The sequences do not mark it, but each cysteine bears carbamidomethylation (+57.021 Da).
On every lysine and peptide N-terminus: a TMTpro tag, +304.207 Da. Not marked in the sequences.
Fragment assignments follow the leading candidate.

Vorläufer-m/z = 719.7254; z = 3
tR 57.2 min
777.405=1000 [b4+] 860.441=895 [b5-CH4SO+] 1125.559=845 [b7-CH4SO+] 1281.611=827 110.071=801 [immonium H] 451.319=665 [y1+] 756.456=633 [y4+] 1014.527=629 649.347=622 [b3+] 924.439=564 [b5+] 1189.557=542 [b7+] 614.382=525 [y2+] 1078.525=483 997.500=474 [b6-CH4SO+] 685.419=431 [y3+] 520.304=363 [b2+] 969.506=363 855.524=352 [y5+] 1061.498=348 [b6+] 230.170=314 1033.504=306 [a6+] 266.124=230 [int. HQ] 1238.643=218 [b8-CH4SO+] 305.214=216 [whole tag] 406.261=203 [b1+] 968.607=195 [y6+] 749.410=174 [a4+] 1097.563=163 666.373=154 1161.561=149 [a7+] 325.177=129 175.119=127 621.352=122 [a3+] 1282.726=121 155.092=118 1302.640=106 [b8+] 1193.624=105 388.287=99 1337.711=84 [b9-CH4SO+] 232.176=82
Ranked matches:
* TNEQM(ox)HQLVAAYK, 0.99
PTMs: oxidation on M5
Formula: C82[13C]14H155N21[15N]4O28S
Explained intensity: 75%
Bonds covered: 12 of 12
Neutral mass: 2156.154 Da
Order not shown by the fragments: none

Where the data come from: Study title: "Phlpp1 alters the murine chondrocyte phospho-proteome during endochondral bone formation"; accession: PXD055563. The sample originates from Mus musculus. Sample details: material: chondrocytes; extract: total protein (unenriched); fraction: 04. Cleavage enzyme: trypsin. Acquisition was done on Orbitrap Fusion Lumos.